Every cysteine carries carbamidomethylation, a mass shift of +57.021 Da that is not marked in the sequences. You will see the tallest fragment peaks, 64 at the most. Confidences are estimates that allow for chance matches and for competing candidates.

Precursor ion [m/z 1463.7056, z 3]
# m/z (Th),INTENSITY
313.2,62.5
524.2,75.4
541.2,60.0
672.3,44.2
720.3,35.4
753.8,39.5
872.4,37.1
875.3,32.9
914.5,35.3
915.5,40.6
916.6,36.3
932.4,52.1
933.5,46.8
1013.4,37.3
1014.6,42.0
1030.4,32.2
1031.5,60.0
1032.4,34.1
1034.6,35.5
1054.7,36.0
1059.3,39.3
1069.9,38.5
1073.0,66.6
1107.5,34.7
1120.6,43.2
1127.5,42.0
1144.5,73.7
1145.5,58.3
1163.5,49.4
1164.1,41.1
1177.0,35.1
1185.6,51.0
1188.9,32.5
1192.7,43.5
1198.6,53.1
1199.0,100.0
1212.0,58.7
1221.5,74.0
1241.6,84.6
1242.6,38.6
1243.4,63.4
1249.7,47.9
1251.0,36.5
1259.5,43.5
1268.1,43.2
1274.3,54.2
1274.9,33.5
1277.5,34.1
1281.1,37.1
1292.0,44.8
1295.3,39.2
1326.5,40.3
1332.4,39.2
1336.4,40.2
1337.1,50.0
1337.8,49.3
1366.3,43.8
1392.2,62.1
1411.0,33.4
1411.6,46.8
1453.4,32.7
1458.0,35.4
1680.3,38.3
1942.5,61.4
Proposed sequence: QALVEFEDVLGACNAVNYAADNQIYIAGHPAFVNYSTSQK with an M+1 precursor
ID confidence: 0.50
Other possibilities: QALVEFEDVLGACNAVNYAADN[Deamidated]QIYIAGHPAFVNYSTSQK [0.25]; anything else [0.25]
Measured neutral mass: 4388.095 Da (M+1 peak)
Peaks accounted for under the best match: 1241.6 = y11; 1144.5 = y10 or b10; 313.2 = b3; 541.2 = b5; 1031.5 = b9; 932.4 = b8; 1337.1 = y24++; 1326.5 = y36+++; 1242.6 = y11 isotope; 1013.4 = b9-H2O; 1032.4 = b9 isotope

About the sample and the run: Sample organism: Homo sapiens. The proteins underwent trypsin digestion. How were the spectra acquired? On Orbitrap Fusion Lumos, using HCD. Fragment m/z values are accurate only to about 0.5.